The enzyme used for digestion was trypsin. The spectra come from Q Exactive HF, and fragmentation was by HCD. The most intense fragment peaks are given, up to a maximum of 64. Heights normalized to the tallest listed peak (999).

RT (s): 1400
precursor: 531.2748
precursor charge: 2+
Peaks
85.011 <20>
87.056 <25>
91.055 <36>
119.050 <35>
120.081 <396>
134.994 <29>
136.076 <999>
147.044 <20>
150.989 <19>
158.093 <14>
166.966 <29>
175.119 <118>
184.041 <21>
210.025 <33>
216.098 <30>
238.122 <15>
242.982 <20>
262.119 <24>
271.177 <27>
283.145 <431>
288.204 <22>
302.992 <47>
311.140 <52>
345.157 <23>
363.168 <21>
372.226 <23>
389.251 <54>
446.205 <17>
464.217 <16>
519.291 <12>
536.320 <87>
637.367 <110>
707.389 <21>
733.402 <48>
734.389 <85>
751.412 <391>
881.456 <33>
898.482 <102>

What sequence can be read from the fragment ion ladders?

With m/z 531.2748 and charge 2+, the precursor has a neutral mass of 1060.535 Da.

y-ion series, C-terminus onward, starting at 19.018 (water plus a proton):
y1 175.119: +156.101 = R
y2 288.204: +113.085 = L/I
y3 389.251: +101.047 = T
y4 536.320: +147.069 = F
y5 637.367: +101.047 = T
y6 751.412: +114.045 = N
y7 898.482: +147.070 = F
Step from the final y ion to the whole peptide (MH+): 163.06 = Y

Peptide match YFNTFTLR; calc. mass 1060.534 Da. The steps do not tell L from I, so the letters chosen there are not shown by the ladders.

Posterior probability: 99%
Fragment ions: {"175.12": "y1", "288.20": "y2", "389.25": "y3", "536.32": "y4", "637.37": "y5", "751.41": "y6", "898.48": "y7", "311.14": "b2", "158.09": "y1-NH3", "271.18": "y2-NH3", "372.23": "y3-NH3", "519.29": "y4-NH3", "733.40": "y6-H2O", "734.39": "y6-NH3", "881.46": "y7-NH3", "283.15": "a2", "216.10": "internal-NT", "262.12": "internal-FN", "345.16": "internal-FNT-H2O", "363.17": "internal-FNT", "464.22": "internal-NTFT", "87.06": "imm. N", "120.08": "imm. F", "136.08": "imm. Y"}